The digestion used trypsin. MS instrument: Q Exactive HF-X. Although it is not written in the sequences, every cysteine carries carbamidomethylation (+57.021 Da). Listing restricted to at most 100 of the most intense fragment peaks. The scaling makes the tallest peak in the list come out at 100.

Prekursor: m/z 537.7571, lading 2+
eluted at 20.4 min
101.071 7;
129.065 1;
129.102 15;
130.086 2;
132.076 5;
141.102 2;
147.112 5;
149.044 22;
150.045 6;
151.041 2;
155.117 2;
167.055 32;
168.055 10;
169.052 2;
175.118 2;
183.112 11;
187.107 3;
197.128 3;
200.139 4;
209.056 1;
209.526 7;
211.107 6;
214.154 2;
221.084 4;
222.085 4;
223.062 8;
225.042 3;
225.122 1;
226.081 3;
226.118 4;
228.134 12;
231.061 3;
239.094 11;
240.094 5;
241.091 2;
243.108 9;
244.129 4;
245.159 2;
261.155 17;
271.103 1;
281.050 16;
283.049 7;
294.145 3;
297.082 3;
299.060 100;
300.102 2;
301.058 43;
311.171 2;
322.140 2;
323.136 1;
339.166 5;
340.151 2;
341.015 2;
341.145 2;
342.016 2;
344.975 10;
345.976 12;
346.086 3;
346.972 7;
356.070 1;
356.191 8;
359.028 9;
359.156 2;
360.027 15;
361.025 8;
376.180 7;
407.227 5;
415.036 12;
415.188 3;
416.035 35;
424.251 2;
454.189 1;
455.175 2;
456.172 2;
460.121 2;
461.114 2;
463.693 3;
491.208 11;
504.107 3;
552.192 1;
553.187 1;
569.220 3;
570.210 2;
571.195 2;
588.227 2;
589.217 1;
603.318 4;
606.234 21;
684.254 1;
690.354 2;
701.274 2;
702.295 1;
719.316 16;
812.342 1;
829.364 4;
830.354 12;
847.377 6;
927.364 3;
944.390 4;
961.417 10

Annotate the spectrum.
- y1, 147.112
- y2, 261.155
- y3, 376.180
- y4, 491.208
- y5, 606.234
- y6, 719.316
- y7, 847.377
- y8, 961.417
- b2, 228.134
- b3, 356.191
- y1-18, 129.102
- y1-17, 130.086
- y2-17, 244.129
- y3-17, 359.156
- y5-18, 588.227
- y6-17, 702.295
- y7-18, 829.364
- y7-17, 830.354
- y7-18^2+, 415.188
- y8-17, 944.390
- b2-17, 211.107
- b3-17, 339.166
- a2, 200.139
- internal DDD, 346.086
- imm Q, 101.071

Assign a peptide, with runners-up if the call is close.
INQLDDDNK (prob. 0.99)

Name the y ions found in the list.
y1, y2, y3, y4, y5, y6, y7 and y8.

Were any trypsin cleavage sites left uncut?
No missed cleavages.

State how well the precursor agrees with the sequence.
The calculated m/z equals 537.7567; accordingly, the error equals +0.7 ppm.